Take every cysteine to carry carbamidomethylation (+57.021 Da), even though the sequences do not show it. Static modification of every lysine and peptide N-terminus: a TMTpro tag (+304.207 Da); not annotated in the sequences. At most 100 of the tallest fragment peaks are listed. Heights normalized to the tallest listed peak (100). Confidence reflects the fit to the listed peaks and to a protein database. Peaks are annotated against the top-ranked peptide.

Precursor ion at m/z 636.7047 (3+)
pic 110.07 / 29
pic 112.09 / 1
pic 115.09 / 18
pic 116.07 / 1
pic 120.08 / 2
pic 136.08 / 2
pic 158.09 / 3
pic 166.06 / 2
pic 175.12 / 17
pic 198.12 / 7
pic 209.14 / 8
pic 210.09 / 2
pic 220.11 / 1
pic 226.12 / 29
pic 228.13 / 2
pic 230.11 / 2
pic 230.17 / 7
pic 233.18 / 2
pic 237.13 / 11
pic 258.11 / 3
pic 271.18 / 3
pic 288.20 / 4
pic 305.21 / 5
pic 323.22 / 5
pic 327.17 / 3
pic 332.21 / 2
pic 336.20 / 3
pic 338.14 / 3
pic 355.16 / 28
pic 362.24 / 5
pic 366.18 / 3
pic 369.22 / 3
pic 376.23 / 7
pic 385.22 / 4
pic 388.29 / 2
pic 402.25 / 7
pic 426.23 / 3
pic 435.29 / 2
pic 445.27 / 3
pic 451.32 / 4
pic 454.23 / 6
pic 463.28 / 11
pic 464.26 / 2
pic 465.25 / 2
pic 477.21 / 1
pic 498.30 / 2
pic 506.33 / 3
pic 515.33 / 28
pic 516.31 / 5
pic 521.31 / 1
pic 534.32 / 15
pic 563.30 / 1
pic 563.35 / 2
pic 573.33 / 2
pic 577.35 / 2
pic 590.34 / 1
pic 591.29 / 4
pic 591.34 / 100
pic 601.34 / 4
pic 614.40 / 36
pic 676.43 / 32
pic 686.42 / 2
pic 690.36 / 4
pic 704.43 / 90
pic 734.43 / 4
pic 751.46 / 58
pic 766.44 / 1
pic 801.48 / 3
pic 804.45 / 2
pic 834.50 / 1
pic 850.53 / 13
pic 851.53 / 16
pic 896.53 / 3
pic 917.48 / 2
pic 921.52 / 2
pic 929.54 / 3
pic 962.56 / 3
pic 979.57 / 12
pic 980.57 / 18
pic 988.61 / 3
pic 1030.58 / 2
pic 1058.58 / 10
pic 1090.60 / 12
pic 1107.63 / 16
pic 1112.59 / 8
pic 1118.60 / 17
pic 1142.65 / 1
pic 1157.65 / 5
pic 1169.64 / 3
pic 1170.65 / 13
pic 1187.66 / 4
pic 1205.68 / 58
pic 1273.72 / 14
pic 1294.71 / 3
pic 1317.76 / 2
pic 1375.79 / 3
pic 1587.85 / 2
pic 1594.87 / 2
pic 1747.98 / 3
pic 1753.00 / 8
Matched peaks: 175.12 (y(1)+ +R); 288.20 (y(2)+ +L); 402.25 (y(3)+ +N); 515.33 (y(4)+ +L); 614.40 (y(5)+ +V); 751.46 (y(6)+ +H); 376.23 (y(6)++); 850.53 (y(7)+ +V); 979.57 (y(8)+ +E); 1107.63 (y(9)+ +Q); 1317.76 (y(11)+ +LP); 362.24 (b(1)+ +G); 463.28 (b(2)+ +T); 534.32 (b(3)+ +A); 591.34 (b(4)+ +G); 704.43 (b(5)+ +L); 801.48 (b(6)+ +P); 929.54 (b(7)+ +Q); 1058.58 (b(8)+ +E); 1157.65 (b(9)+ +V); 1294.71 (b(10)+ +H); 158.09 (y(1)-NH3+); 271.18 (y(2)-NH3+); 385.22 (y(3)-NH3+); 498.30 (y(4)-NH3+); 734.43 (y(6)-NH3+); 1090.60 (y(9)-NH3+); 1187.66 (y(10)-NH3+); 445.27 (b(2)-H2O+); 516.31 (b(3)-H2O+); 573.33 (b(4)-H2O+); 686.42 (b(5)-H2O+); 435.29 (a(2)+); 506.33 (a(3)+); 563.35 (a(4)+); 676.43 (a(5)+); 198.12 (int(PQ-CO)); 209.14 (int(VH-CO)); 226.12 (int(PQ)); 228.13 (int(LN)); 230.11 (int(TAG)); 237.13 (int(VH)); 258.11 (int(QE)); 336.20 (int(VHV)); 355.16 (int(PQE)); 366.18 (int(EVH)); 454.23 (int(PQEV)); 464.26 (int(HVLN)); 465.25 (int(EVHV)); 591.29 (int(PQEVH)); 690.36 (int(PQEVHV)); 110.07 (Imm-H); 112.09 (Imm-R-NH3); 305.21 (cleaved tag)
Best hit: GTAGLPQEVHVLNLR [0.99]
Elemental formula: C78[13C]7H143N23[15N]2O24 | Error: +0.5 ppm | Backbone bonds with an ion: 14 of 14 | Protein match: Transforming growth factor beta receptor type 3 isoform X1 (TGFBR3, A0A9F2KWS4) | Position in protein: 56-70 | Protein's organism: Python bivittatus | Precursor neutral mass: 1907.092 Da | Order not shown by the fragments: none

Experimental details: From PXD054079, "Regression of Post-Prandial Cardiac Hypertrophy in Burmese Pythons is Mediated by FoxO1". The sample material stems from Python bivittatus. Sample details: material: heart ventricle tissue; mixed: pooled feeding timepoints (TMT multiplex). The proteins had been digested by trypsin. The instrument used was Q Exactive HF-X. Fragments with a clear isotope pattern were recalculated as singly charged ions.